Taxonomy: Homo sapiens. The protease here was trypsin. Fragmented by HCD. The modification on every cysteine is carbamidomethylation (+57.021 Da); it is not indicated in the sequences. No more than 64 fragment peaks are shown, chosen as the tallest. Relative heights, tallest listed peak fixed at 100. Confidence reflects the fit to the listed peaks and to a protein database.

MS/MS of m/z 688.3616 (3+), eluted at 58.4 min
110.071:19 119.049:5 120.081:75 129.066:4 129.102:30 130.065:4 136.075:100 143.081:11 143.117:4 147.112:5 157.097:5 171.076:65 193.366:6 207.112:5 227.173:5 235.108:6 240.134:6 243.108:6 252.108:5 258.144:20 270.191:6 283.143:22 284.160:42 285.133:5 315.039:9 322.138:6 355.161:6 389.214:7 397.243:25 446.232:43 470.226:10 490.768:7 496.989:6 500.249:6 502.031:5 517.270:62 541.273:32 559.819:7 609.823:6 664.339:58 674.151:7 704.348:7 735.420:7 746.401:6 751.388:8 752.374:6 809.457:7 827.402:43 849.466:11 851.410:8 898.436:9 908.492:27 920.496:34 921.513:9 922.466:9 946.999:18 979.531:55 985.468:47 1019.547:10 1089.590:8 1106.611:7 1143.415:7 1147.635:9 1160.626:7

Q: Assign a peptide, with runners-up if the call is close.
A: [Acetyl]-QLLLFHNAVSAYFAGNQK, probability 99%

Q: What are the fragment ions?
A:
136.075 imm Y
120.081 imm F
171.076 b1
517.270 y5
664.339 y6
979.531 b8
985.468 y9
446.232 y4
827.402 y7
284.160 b2
129.102 y1-H2O
908.492 b7
397.243 b3
258.144 y2-NH3
110.071 imm H
946.999 y17²⁺
143.081 a1
898.436 y8
389.214 y3
500.249 y5-NH3
322.138 int SAY
243.108 int NQ
235.108 int AY
285.133 int FH
252.108 int HN
207.112 int AY-CO
227.173 int LL
147.112 y1
129.066 int AG